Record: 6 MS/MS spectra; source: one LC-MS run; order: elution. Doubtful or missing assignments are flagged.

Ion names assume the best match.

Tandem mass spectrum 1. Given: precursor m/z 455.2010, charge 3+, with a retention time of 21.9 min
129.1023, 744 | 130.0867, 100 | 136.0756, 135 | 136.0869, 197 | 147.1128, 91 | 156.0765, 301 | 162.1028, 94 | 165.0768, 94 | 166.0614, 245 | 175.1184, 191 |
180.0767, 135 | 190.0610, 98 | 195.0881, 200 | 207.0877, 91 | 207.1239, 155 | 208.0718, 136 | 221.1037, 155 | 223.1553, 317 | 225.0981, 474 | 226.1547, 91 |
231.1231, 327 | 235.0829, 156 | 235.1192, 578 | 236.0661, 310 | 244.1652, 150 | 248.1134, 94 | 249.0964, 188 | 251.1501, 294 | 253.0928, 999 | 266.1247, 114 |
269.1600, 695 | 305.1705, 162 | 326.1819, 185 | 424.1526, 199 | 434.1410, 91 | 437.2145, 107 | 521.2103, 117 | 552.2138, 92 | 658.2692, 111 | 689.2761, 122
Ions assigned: none made
Leading candidate: no reliable match

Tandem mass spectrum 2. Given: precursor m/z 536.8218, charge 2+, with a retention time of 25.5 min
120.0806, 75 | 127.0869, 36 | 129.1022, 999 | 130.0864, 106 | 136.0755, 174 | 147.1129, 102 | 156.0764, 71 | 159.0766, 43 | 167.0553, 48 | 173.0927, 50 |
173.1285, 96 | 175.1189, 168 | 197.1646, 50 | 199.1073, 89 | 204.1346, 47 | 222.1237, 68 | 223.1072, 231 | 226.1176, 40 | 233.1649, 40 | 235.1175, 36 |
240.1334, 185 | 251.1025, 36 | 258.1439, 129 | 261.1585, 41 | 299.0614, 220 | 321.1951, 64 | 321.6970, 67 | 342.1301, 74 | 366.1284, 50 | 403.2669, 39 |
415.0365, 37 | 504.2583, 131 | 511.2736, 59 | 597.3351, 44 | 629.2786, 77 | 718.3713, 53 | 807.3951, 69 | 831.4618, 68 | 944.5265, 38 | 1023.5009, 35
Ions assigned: y1 +K = 147.1129, y3 +KQ = 403.2669, y6 +DAE = 718.3713, y7 +I = 831.4618, y8 +L = 944.5265, y1-18 = 129.1022, y1-17 = 130.0864, y2-17 = 258.1439
Leading candidate: KLIDAEKQK
Confidence: 0.90
Runners-up: none
Molecular formula: C47H85N13O15
Error: +0.2 ppm
Bonds covered: 5 of 8
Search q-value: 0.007

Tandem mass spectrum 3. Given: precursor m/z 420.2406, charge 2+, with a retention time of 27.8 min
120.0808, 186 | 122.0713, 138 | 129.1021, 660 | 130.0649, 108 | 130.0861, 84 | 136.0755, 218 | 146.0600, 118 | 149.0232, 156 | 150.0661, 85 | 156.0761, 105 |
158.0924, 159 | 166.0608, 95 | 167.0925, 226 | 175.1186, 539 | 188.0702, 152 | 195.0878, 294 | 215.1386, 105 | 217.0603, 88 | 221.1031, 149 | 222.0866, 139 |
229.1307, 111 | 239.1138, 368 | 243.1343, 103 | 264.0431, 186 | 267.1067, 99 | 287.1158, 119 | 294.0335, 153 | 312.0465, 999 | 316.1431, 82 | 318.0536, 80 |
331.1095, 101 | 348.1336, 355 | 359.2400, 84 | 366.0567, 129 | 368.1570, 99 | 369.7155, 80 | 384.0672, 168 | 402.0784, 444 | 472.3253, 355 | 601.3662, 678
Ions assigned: y1 +R = 175.1186, y3 +LA = 359.2400, y4 +I = 472.3253, y5 +E = 601.3662, y6^2+ +H = 369.7155, b2 +TH = 239.1138, b3 +E = 368.1570, y1-17 = 158.0924, y2-17 = 229.1307, b2-18 = 221.1031
Leading candidate: THEILAR
Confidence: 0.85
Runners-up: none
Molecular formula: C36H62N12O11
Error: +0.6 ppm
Bonds covered: 5 of 6
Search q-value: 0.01

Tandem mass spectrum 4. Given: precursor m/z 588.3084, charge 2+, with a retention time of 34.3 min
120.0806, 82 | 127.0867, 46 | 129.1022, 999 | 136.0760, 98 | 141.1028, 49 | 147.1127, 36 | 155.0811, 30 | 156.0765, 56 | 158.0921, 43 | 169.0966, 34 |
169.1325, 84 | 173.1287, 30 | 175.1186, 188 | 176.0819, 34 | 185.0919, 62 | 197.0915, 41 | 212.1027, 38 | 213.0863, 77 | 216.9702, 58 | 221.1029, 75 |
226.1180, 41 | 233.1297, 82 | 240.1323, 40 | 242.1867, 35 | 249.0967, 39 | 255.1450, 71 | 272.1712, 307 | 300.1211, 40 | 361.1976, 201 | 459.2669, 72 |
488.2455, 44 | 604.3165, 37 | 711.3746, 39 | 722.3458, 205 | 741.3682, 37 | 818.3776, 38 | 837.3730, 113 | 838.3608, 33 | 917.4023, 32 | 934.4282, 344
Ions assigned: y1 +R = 175.1186, y2 +P = 272.1712, y4 +SE = 488.2455, y6 +SF = 722.3458, y7 +D = 837.3730, y8 +P = 934.4282, b2 +LK = 242.1867, y1-17 = 158.0921, y2-17 = 255.1450, y8-17 = 917.4023, int. PDS = 300.1211, Imm-F = 120.0806
Leading candidate: LKPDSFSEPR
Confidence: 0.95
Runners-up: none
Molecular formula: C52H82N14O17
Error: +3.4 ppm
Bonds covered: 6 of 9
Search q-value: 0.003

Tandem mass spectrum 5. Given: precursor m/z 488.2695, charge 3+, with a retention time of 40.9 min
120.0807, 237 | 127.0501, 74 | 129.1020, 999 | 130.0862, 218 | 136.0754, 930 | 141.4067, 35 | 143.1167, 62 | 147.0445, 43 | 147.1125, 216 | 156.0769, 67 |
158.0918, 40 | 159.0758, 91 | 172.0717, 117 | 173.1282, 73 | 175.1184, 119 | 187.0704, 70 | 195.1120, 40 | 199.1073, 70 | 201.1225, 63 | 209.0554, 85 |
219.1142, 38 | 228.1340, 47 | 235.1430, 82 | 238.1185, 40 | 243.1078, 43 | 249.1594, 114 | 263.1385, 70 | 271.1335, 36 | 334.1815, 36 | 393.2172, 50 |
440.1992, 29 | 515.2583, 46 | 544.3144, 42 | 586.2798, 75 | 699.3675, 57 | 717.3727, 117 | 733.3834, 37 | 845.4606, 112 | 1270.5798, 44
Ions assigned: none made
Leading candidate: not identified

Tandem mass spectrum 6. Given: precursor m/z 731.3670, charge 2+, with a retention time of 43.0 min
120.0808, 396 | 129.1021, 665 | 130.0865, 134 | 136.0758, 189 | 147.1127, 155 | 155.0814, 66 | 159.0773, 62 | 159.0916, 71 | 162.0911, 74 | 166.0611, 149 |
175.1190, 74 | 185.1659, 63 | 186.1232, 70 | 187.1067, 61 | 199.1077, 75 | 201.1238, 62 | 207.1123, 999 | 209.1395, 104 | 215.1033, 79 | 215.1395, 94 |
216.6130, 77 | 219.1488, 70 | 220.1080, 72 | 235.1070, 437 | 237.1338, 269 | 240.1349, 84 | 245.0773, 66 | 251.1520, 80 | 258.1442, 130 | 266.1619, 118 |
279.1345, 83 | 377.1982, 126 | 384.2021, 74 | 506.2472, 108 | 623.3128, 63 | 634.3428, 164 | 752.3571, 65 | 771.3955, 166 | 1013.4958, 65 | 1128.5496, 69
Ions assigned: y1 +K = 147.1127, y3 +TE = 377.1982, y4 +E = 506.2472, y5 +K = 634.3428, y6 +H = 771.3955, y9 +DEI = 1128.5496, b2 +SF = 235.1070, y1-18 = 129.1021, y1-17 = 130.0865, y2-18 = 258.1442, a2 = 207.1123, int. VD-28 = 187.1067, int. VD = 215.1033, int. DE = 245.0773, int. HK = 266.1619, Imm-F = 120.0808
Leading candidate: SFVDEIHKETEK
Confidence: 0.98
Runners-up: none
Molecular formula: C64H100N16O23
Error: +3.2 ppm
Bonds covered: 7 of 11
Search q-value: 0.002
From protein: Cucumopine synthase C-terminal helical bundle domain-containing protein (ALT_6591, A0AAN4PLY5)
Location: 176-187

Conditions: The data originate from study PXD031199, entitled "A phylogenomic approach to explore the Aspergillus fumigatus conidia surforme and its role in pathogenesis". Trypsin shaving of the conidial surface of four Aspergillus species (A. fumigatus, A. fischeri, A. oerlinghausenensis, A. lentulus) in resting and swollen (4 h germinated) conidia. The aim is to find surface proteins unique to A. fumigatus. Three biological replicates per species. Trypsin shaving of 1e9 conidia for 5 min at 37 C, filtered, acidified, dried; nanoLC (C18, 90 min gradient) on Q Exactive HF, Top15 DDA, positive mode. Experimental condition: material: conidial surface peptides (trypsin shaving); medium: potato dextrose agar. The proteins were cleaved with trypsin. Instrument of acquisition: Q Exactive HF.